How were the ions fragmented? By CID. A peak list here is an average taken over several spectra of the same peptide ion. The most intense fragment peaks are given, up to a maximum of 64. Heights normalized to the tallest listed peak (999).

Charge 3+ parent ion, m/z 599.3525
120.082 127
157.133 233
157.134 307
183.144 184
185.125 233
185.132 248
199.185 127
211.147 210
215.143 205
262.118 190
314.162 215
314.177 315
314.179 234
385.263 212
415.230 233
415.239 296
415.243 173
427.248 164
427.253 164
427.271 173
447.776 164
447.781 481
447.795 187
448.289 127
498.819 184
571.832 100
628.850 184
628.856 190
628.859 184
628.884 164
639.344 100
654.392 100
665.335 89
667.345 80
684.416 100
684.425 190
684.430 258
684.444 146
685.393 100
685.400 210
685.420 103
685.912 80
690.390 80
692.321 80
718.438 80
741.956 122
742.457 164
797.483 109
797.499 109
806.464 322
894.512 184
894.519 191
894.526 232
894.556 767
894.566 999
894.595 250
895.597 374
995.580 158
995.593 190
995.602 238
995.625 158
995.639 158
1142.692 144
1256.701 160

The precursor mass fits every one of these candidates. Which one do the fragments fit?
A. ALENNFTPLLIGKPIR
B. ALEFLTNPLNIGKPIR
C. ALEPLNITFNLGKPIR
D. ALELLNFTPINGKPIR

D - ALELLNFTPINGKPIR. How many b and y ions does each candidate match? 5 for A, 6 for B, 6 for C and 17 for D.

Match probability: 99%
Ion assignments: 120.082 is Imm-F, 157.133 is a2, 185.132 is b2, 314.177 is b3, 385.263 is y3, 427.253 is b4, 447.781 is y8++, 448.289 is y8++ isotope, 571.832 is y10++, 628.859 is y11++, 654.392 is b6, 684.416 is y6, 685.400 is y12++, 685.912 is y12++ isotope, 741.956 is y13++, 742.457 is y13++ isotope, 797.483 is y14-H2O++, 797.499 is y7, 806.464 is y14++, 894.556 is y8, 995.602 is y9, 1142.692 is y10, 1256.701 is y11